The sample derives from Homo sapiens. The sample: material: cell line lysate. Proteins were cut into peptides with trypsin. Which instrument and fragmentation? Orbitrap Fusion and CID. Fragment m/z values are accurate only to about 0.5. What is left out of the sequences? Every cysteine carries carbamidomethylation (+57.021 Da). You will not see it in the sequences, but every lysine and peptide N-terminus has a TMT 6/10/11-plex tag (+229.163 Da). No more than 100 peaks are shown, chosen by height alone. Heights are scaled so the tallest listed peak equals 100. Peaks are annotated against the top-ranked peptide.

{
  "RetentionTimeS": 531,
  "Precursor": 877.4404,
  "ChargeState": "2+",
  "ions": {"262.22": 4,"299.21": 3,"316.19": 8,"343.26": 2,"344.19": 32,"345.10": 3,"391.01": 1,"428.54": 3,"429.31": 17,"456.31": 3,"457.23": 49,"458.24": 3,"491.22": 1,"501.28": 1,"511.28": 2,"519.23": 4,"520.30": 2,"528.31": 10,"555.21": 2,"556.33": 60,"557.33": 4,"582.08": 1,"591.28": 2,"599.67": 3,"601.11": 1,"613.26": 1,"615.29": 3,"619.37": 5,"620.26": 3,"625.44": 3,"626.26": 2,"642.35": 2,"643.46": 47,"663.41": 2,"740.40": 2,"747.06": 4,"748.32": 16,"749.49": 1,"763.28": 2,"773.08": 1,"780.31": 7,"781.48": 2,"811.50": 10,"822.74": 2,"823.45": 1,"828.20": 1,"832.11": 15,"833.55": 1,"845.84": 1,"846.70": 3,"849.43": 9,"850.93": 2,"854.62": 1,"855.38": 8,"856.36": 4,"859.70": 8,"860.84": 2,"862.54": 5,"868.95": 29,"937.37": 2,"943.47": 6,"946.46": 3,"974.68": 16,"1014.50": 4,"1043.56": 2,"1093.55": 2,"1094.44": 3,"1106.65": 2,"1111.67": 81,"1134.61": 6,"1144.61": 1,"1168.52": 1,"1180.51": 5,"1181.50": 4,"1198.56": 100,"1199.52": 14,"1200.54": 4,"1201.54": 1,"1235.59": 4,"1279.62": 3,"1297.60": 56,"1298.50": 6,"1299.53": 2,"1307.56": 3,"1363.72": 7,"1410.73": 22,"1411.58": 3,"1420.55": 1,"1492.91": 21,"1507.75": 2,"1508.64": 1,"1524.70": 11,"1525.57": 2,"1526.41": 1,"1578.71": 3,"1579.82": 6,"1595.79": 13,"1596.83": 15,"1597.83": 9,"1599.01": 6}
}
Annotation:
y2 +SR	262.22
y4 +QE	519.23
y6 +CT	780.31
y7 +Y	943.47
y8 +A	1014.50
y9 +P	1111.67
y10 +S	1198.56
y11 +V	1297.60
y12 +L	1410.73
b1 +N	344.19
b2 +L	457.23
b3 +V	556.33
b4 +S	643.46
b6 +PA	811.50
b7 +Y	974.68
b8 +C	1134.61
b9 +T	1235.59
b10 +Q	1363.72
b11 +E	1492.91
b12 +S	1579.82
y6-17	763.28
y9-17	1094.44
y10-18	1180.51
y11-18	1279.62
b4-18	625.44
a1	316.19
a2	429.31
a3	528.31
b2 M+1	458.24
b3 M+1	557.33
b4-18 M+1	626.26
y6 M+1	781.48
y10 M+1	1199.52
y11 M+1	1298.50
y12 M+1	1411.58
Candidate: NLVSPAYCTQESR
Estimated confidence: high
Modified residues: only the fixed ones | Chemical formula: C71[13C]4H121N20[15N]O25S | Calculated monoisotopic mass: 1752.8668 Da | Bonds covered: 12 of 12 | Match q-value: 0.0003 | Source protein: Gamma-taxilin (TXLNG, Q9NUQ3) | Position in protein: 94-106 | Protein's organism: Homo sapiens